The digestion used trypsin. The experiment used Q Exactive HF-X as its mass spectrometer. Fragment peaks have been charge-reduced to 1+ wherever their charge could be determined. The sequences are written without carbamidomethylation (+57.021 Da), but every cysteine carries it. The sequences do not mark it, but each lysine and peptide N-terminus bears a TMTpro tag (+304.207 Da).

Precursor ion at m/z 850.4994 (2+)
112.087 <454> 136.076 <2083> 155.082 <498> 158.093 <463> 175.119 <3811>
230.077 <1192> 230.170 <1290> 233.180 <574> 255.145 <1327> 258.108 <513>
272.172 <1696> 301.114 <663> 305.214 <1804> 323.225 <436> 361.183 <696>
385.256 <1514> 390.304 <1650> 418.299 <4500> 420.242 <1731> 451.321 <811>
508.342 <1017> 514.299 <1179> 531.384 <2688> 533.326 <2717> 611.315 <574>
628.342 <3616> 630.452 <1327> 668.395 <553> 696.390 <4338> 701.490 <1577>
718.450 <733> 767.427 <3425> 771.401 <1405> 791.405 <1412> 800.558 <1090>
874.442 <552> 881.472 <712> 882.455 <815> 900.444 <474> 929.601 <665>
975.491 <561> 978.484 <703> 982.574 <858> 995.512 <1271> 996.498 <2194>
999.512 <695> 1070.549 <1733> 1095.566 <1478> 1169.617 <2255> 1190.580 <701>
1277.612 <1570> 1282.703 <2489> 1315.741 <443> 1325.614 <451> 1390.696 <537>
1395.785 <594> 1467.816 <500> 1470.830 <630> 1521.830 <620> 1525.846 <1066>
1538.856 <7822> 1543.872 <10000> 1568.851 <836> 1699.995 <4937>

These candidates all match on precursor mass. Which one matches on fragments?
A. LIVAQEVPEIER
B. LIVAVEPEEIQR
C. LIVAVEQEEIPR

Choose C, LIVAVEQEEIPR. Matched b and y ions per candidate: 9 for A, 13 for B and 17 for C.

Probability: 0.99
Matched peaks: 175.119 is y1 | 272.172 is y2 | 385.256 is y3 | 514.299 is y4 | 771.401 is y6 | 900.444 is y7 | 999.512 is y8 | 1070.549 is y9 | 1169.617 is y10 | 1282.703 is y11 | 418.299 is b1 | 531.384 is b2 | 630.452 is b3 | 701.490 is b4 | 800.558 is b5 | 929.601 is b6 | 1315.741 is b9 | 158.093 is y1-NH3 | 255.145 is y2-NH3 | 390.304 is a1 | 1699.995 is precursor | 112.087 is R-NH3 immonium | 305.214 is cleaved tag